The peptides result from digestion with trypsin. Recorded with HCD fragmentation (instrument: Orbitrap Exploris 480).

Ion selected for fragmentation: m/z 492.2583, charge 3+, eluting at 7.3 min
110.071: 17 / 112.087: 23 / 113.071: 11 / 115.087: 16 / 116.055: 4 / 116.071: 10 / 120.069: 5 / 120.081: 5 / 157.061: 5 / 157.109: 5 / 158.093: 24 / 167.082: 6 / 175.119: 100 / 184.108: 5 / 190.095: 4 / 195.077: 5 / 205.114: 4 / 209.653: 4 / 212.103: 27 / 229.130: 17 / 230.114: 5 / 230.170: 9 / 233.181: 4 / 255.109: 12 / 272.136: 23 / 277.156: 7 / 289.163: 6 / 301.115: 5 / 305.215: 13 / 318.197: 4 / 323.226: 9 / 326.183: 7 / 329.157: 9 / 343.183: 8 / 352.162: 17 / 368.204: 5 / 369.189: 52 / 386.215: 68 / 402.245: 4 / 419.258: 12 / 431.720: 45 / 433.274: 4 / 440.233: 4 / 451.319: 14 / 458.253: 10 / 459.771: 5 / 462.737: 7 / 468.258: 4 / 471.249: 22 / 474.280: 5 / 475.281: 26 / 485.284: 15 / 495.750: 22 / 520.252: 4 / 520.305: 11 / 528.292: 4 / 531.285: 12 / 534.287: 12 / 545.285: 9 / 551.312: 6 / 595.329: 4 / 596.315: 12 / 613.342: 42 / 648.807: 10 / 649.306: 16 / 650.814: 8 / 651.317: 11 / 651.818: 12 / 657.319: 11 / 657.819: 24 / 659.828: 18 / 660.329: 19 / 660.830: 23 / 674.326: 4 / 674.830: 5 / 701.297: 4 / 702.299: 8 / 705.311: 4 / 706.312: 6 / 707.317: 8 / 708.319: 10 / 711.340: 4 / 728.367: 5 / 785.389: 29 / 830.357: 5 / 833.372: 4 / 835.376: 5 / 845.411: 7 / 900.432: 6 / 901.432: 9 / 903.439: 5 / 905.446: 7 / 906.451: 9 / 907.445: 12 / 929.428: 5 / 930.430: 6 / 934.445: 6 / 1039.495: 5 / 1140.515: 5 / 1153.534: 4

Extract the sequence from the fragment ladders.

The neutral mass is 1473.753 Da for the 3+ precursor at m/z 492.2583.

y fragments, read from the C-terminus, starting with one water and one proton (19.018):
y1 175.119: +156.101 = R
y2 289.163: +114.044 = N
y3 386.215: +97.052 = P
y4 485.284: +99.069 = V
y5 613.342: +128.058 = Q
y6 728.367: +115.025 = D
y7 785.389: +57.022 = G
Going from the last y ion to the whole peptide (MH+): 689.37 = a stretch that the mass alone does not identify

For the b series, read from the N-terminus and start from a proton (1.007):
b1 419.258: +418.251 = N with the terminal +304.21
b2 534.287: +115.029 = D

From b 534.287, y 785.389 and the neutral mass: 156.09 = R

The sequence assigned to this spectrum is (tmtpro)-NDRGDQVPNR, and its computed mass is 1473.761 Da.

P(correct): 0.99
Fragment annotation:
y1: 175.119
y3: 386.215
y3-17: 369.189
b5^2: 431.720
y5: 613.342
y7: 785.389
internal PN: 212.103
y1-17: 158.093
immonium R-17: 112.087
y2-17: 272.136
b6^2: 495.750
y8^2: 471.249
y4: 485.284
whole tag: 305.215
y5-17: 596.315
b2: 534.287
b1: 419.258
b7^2: 545.285
internal DRG: 329.157
y8-17^2: 462.737
b5-17: 845.411
y2: 289.163
y9-17: 1039.495
y3-18: 368.204
internal PN-28: 184.108
internal GDQ: 301.115
y6: 728.367
y1-18: 157.109
y4-17: 468.258
y6-17: 711.340
y9-17^2: 520.252